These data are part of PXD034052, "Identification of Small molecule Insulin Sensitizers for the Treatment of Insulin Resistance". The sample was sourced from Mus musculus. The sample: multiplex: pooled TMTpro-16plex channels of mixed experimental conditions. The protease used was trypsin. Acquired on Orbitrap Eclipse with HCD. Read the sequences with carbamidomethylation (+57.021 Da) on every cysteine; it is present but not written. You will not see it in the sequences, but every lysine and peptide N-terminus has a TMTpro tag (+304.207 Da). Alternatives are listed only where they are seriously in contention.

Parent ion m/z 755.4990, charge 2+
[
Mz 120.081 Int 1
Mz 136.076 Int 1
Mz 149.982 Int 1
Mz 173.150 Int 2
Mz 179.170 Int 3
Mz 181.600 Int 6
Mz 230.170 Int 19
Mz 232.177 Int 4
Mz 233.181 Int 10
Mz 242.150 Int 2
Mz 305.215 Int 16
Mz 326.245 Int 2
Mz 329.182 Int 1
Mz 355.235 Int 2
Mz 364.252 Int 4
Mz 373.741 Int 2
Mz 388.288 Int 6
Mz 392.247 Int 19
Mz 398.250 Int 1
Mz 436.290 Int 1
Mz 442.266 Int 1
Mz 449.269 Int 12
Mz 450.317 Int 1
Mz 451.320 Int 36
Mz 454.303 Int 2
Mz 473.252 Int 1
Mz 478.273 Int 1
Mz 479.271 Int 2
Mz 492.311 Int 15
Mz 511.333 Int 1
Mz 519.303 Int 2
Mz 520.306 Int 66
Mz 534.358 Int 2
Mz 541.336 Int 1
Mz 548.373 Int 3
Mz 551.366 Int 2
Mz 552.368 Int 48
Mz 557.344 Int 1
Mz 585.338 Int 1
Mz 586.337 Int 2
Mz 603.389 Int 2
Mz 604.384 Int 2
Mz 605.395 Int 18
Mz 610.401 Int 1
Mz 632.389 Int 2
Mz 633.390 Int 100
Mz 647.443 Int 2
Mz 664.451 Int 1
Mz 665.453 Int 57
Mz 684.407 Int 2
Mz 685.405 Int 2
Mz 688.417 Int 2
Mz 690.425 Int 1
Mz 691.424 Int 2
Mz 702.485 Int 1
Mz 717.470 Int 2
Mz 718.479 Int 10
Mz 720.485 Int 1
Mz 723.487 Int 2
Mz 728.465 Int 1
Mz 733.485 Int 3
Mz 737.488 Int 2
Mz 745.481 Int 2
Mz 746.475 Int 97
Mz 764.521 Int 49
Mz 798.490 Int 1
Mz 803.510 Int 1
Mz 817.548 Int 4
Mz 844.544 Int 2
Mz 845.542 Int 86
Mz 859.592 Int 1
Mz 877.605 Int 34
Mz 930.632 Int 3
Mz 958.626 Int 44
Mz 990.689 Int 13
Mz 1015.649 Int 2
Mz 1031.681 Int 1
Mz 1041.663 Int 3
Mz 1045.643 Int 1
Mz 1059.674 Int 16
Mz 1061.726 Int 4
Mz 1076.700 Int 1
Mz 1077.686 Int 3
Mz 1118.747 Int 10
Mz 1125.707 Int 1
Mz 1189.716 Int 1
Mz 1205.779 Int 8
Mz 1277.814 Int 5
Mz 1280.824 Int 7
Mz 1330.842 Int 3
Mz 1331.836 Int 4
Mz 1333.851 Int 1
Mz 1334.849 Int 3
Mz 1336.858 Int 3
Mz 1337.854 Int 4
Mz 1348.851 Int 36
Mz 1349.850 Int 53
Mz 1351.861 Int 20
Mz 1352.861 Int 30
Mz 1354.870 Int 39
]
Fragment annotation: 451.320 y1; 552.368 y2; 665.453 y3; 764.521 y4; 877.605 y5; 990.689 y6; 1061.726 y7; 1118.747 y8; 392.247 b1; 449.269 b2; 520.306 b3; 633.390 b4; 746.475 b5; 845.542 b6; 958.626 b7; 1059.674 b8; 534.358 y2-18; 647.443 y3-18; 859.592 y5-18; 551.366 y8-17^2+; 728.465 b5-18; 1041.663 b8-18; 364.252 a1; 492.311 a3; 605.395 a4; 718.479 a5; 817.548 a6; 930.632 a7; 1031.681 a8; 242.150 internal GAI; 326.245 internal IIV; 355.235 internal GAII; 305.215 tag ion
Peptide: SGAIIVLTK (0.99)
Modified residues: only the fixed ones; Molecular formula: C57[13C]14H126N12[15N]4O18; Precursor mass error: +3.1 ppm; Backbone bonds with an ion: 8 of 8; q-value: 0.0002; Source protein: Pyruvate kinase PKM (Pkm, P52480); Residues whose order the peaks leave open: none